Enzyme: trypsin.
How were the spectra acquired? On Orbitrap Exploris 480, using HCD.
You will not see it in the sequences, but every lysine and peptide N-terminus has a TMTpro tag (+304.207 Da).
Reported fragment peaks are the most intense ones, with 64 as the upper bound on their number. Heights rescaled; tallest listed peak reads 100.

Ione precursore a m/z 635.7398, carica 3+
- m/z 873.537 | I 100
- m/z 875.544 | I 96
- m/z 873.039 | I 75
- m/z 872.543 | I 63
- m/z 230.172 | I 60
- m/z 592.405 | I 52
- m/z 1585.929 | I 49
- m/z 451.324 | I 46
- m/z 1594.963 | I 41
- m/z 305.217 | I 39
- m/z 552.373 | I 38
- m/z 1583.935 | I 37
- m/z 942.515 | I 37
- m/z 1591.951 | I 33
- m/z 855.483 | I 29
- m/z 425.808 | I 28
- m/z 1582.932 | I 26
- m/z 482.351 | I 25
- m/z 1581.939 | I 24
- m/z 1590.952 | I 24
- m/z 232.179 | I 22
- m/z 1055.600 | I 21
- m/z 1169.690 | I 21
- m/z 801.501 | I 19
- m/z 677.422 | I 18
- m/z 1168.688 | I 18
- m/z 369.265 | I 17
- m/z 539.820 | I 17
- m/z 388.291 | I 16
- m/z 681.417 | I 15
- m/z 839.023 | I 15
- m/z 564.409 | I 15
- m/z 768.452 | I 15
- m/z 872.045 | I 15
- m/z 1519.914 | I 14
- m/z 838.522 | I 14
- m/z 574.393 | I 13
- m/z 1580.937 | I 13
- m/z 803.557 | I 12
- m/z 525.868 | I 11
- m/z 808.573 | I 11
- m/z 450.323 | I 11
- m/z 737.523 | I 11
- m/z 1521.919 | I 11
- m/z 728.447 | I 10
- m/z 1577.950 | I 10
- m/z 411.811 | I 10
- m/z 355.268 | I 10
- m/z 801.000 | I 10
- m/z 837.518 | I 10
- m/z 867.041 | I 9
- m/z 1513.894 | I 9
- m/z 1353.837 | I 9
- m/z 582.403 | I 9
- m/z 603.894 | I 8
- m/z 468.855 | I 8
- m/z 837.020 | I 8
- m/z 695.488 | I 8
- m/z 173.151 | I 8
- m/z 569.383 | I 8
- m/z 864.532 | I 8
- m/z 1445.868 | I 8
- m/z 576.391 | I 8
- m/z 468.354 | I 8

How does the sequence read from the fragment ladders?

Charge 3+ and m/z 635.7398 put the neutral mass of the precursor at 1904.198 Da.

y ions, from the C-terminus, starting at water plus a proton (19.018):
y1 451.324: +432.306 = K(+304.21)
y2 552.373: +101.049 = T
y3 681.417: +129.044 = E
y4 768.452: +87.035 = S
y5 855.483: +87.031 = S
y6 942.515: +87.032 = S
y7 1055.600: +113.085 = L/I
y8 1168.688: +113.088 = L/I
Whole peptide (MH+) minus the last y ion: 736.52 = K(+304.21) with the terminal +304.21

b series, reading in from the N-terminus, initial value a proton (1.007):
b1 737.523: +736.516 = K(+304.21) with the terminal +304.21
b(n) 1353.837: +616.314 = a stretch that the mass alone does not identify
The whole peptide (MH+ - H2O) lies 533.36 above the last b ion, matching a gap that could be K(+304.21) + T

The matched peptide reads KLLSSSETK and has a calculated mass of 1904.176 Da. Caveat: nothing in these steps tells L from I.

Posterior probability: 99%
Identified fragments: 451.324 y1 | 552.373 y2 | 681.417 y3 | 768.452 y4 | 855.483 y5 | 942.515 y6 | 1055.600 y7 | 1168.688 y8 | 737.523 b1 | 369.265 b1++ | 425.808 b2++ | 482.351 b3++ | 525.868 b4++ | 569.383 b5++ | 1353.837 b7 | 677.422 b7++ | 603.894 b6-H2O++ | 305.217 intact tag | 1169.690 y8 13C